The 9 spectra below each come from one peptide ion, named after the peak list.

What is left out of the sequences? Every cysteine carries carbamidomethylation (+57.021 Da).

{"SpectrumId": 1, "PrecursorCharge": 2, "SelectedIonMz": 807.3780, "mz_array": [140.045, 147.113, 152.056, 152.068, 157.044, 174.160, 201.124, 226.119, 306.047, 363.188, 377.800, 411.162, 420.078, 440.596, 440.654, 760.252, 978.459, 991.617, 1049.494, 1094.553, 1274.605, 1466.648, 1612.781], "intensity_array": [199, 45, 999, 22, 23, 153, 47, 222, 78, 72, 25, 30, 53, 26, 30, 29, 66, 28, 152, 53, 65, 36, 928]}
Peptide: (-17.03)-QDLPQAMNAAEVTDK
Conf.: highly likely
Ions assigned: 147.11 is y1; 363.19 is y3; 978.46 is y9; 1049.49 is y10; 1274.61 is y12

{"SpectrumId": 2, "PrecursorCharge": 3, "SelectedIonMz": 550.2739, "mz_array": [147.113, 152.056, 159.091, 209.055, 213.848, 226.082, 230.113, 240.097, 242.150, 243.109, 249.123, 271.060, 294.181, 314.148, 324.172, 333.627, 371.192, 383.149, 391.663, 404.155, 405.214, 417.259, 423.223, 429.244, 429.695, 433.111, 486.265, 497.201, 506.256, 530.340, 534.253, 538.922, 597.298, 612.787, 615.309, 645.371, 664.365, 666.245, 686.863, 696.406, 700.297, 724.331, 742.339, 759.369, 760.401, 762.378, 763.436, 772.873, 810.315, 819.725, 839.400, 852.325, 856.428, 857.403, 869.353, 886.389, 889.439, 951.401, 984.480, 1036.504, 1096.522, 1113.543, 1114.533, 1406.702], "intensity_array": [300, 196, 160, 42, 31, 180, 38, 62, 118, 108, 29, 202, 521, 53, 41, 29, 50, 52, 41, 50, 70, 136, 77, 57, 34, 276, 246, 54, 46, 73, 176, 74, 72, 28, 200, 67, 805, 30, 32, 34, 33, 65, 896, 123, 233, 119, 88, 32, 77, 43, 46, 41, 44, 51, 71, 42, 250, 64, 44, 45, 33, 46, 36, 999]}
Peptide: NQGERDWVLQEFK
Conf.: almost certain
Ions assigned: 147.11 is y1; 294.18 is y2; 423.22 is y3; 664.37 is y5; 763.44 is y6; 1406.70 is y11; 243.11 is b2; 700.30 is b6; 886.39 is b7; 405.21 is y3-H2O; 534.25 is y4-NH3; 324.17 is y5-NH3(2+); 759.37 is y12-NH3(2+); 226.08 is b2-NH3; 869.35 is b7-NH3; 242.15 is internal LQ; 371.19 is internal LQE; 159.09 is imm(W)

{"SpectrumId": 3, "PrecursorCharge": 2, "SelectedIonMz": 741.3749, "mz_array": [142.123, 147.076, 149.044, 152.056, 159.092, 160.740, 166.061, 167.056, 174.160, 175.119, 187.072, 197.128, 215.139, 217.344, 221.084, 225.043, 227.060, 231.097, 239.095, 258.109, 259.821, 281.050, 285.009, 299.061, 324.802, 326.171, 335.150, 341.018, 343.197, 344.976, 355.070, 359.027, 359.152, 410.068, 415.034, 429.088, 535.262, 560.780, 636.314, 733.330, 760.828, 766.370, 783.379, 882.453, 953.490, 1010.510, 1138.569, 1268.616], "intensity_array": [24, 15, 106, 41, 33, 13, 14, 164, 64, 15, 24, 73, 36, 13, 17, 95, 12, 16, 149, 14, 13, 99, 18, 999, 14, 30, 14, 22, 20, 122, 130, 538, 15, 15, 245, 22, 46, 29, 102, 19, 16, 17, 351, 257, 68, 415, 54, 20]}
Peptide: LTEQGAVFTSLCR
Conf.: almost certain
Ions assigned: 175.12 is y1; 335.15 is y2; 535.26 is y4; 636.31 is y5; 783.38 is y6; 882.45 is y7; 953.49 is y8; 1010.51 is y9; 1138.57 is y10; 215.14 is b2; 560.78 is y10-H2O(2+); 197.13 is b2-H2O; 326.17 is b3-H2O

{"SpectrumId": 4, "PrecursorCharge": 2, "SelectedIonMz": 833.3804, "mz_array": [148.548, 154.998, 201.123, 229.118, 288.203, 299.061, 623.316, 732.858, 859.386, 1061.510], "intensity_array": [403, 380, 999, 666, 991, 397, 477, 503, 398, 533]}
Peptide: DLNDFFYQYGDIR
Conf.: highly likely
Ions assigned: 288.20 is y2; 623.32 is y5; 1061.51 is y8; 229.12 is b2; 201.12 is a2

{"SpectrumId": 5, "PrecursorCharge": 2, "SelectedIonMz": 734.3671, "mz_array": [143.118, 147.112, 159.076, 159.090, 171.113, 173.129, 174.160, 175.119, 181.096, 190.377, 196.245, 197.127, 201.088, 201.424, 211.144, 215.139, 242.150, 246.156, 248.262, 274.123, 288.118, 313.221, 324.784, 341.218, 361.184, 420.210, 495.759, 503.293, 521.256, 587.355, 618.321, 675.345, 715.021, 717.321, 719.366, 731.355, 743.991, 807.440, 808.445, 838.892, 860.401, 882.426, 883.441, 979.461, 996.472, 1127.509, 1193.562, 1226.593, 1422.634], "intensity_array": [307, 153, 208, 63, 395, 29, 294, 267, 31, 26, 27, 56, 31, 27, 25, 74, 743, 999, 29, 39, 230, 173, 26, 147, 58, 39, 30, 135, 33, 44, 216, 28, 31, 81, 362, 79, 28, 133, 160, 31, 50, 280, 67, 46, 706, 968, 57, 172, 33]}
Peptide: GLAVMNYTDSQLR
Conf.: almost certain
Ions assigned: 175.12 is y1; 503.29 is y4; 618.32 is y5; 719.37 is y6; 882.43 is y7; 996.47 is y8; 1127.51 is y9; 1226.59 is y10; 171.11 is b2; 242.15 is b3; 341.22 is b4; 731.36 is b7-H2O; 143.12 is a2; 313.22 is a4

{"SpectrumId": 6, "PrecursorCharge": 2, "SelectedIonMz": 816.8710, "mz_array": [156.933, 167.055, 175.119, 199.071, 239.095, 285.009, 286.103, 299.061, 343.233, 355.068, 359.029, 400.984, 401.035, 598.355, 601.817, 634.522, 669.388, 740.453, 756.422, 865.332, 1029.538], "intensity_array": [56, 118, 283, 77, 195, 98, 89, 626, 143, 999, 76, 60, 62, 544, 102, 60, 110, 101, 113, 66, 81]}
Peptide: (+42.01)-SSSEGNSDASAPGTPVK
Conf.: highly likely
Ions assigned: 343.23 is y3; 598.36 is y6; 669.39 is y7; 756.42 is y8; 199.07 is b2-H2O; 286.10 is b3-H2O

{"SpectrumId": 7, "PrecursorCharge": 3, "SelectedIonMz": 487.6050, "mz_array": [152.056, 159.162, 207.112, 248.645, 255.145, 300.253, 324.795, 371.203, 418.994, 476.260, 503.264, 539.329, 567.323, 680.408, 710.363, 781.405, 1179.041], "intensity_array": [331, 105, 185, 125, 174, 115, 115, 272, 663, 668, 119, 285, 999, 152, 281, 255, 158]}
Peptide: RDVPVIASFGFPR
Conf.: highly likely
Ions assigned: 476.26 is y4; 710.36 is y6; 781.41 is y7; 371.20 is b3; 567.32 is b5; 680.41 is b6; 255.15 is y2-NH3; 539.33 is a5

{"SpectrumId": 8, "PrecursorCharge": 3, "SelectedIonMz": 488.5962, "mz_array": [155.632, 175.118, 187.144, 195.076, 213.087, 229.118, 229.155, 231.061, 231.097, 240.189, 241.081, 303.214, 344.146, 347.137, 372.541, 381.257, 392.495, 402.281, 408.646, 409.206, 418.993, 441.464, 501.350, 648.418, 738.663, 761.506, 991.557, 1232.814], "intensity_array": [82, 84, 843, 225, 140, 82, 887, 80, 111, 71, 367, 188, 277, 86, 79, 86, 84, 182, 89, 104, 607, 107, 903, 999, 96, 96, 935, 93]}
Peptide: EETIDDLFVVRK
Conf.: almost certain
Ions assigned: 303.21 is y2; 402.28 is y3; 501.35 is y4; 648.42 is y5; 761.51 is y6; 381.26 is y6(2+); 991.56 is y8; 241.08 is b2-H2O; 231.10 is a2; 229.12 is internal ID; 231.06 is internal DD; 344.15 is internal IDD

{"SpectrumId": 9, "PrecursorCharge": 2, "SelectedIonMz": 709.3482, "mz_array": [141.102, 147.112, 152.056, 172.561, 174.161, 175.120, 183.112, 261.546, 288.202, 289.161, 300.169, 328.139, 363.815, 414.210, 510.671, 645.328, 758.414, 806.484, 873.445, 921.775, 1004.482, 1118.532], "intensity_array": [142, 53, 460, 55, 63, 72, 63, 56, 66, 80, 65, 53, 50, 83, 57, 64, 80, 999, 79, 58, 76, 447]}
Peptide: IWNMDLAGIDNR
Conf.: almost certain
Ions assigned: 175.12 is y1; 289.16 is y2; 645.33 is y6; 758.41 is y7; 873.45 is y8; 1004.48 is y9; 1118.53 is y10; 300.17 is b2; 414.21 is b3

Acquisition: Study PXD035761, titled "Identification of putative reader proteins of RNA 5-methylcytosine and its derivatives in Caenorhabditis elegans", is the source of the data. Taxonomy: Caenorhabditis elegans. RNA pulldown study to find proteins that read 5-methylcytosine (m5C) and its oxidised derivatives (hm5C, hm5Cm, f5C) in C. elegans. Biotinylated RNA baits carrying modified cytosines in single-strand, double-strand and loop contexts were incubated with whole-worm lysates from gravid adults, with beads-only and unmodified-C baits as controls, in biological triplicate. Whole-worm lysate pulldown with biotinylated modified RNA baits; TCEP reduction, iodoacetamide alkylation, Lys-C/trypsin digestion, C18 desalting; nano RP-LC (50 cm EASY-Spray C18, 4 h gradient) on Q Exactive, DDA top-15 HCD; MaxQuant, iBAQ. Cleavage enzyme: trypsin. Run on Q Exactive. The software merged each recognised isotope cluster into one peak at charge 1.